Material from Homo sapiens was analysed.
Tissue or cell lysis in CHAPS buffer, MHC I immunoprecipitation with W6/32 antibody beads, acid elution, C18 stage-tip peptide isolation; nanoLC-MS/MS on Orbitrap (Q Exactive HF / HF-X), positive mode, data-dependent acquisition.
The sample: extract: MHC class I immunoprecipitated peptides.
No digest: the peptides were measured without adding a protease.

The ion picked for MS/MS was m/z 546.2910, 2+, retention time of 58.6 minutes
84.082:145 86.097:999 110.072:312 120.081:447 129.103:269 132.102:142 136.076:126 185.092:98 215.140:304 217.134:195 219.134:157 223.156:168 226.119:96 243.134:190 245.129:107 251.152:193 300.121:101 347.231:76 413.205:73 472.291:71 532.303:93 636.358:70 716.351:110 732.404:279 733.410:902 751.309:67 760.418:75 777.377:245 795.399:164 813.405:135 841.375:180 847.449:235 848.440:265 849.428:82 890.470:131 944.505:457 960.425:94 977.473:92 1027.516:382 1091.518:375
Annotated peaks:
y1 +L 132.102
y2 +S 219.134
y3 +K 347.231
y5 +AN 532.303
y7 +DI 760.418
y8 +S 847.449
y9 +P 944.505
b2 +FP 245.129
a2 217.134
int(PSD) 300.121
int(PSDI) 413.205
immonium K-NH3 84.082
immonium L/I 86.097
immonium F 120.081
Ranked matches:
1) FPSDIANKSL (confidence 99%)
Elemental formula: C49H78N12O16; Mass error: +1.4 ppm; Share of listed intensity explained: 38%; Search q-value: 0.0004; Protein: Selenocysteine insertion sequence-binding protein 2-like (SECISBP2L, Q93073); Location: 223-232